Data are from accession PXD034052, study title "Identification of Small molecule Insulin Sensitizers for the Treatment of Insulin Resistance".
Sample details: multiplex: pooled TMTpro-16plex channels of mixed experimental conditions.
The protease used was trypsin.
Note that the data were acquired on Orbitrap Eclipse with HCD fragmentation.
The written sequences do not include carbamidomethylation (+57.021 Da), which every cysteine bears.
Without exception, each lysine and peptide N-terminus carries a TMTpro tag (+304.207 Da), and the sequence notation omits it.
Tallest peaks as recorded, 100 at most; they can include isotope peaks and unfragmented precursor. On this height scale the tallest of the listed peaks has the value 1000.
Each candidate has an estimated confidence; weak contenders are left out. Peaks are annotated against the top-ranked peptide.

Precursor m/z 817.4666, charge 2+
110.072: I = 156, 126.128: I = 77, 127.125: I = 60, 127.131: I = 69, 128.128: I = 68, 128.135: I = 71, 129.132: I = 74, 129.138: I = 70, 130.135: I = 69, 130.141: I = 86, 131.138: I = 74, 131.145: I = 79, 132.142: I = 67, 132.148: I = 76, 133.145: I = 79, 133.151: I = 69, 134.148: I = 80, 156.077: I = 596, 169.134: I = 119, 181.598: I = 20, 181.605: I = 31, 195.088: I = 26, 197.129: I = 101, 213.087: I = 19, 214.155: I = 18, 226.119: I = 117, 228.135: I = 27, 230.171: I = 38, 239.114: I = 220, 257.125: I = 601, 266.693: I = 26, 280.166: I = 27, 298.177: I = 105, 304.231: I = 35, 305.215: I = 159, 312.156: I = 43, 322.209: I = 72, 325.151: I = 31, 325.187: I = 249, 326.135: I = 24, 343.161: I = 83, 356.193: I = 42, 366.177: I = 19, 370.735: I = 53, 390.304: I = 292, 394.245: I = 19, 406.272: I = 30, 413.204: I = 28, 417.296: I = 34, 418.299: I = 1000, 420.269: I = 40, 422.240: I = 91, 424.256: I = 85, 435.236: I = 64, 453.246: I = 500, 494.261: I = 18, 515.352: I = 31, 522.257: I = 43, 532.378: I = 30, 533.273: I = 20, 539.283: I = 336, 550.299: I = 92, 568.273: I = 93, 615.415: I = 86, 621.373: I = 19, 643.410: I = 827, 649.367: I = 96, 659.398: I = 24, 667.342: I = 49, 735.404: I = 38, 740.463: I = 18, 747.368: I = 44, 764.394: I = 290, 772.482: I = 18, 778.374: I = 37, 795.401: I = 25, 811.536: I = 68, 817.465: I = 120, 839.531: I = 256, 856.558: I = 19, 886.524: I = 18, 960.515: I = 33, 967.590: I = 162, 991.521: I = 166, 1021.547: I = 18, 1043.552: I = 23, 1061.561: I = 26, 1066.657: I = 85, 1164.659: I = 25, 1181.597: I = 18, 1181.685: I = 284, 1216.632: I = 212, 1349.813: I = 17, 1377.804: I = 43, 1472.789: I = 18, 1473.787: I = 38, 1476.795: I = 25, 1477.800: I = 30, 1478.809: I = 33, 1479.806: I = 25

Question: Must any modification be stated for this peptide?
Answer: None.

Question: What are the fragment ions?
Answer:
795.401  y6
991.521  y8
1216.632  y10
418.299  b1
515.352  b2
643.410  b3
740.463  b4
839.531  b5
778.374  y6-17
390.304  a1
615.415  a3
811.536  a5
817.465  prec^2+
325.187  int. QPV
422.240  int. PQPV
305.215  tag ion
126.128  reporter ion
127.125  reporter ion
127.131  reporter ion
128.128  reporter ion
128.135  reporter ion
129.132  reporter ion
129.138  reporter ion
130.135  reporter ion
130.141  reporter ion
131.138  reporter ion
131.145  reporter ion
132.142  reporter ion
132.148  reporter ion
133.145  reporter ion
133.151  reporter ion
134.148  reporter ion

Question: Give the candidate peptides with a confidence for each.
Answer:
1. LPQPVYETVQR [98%]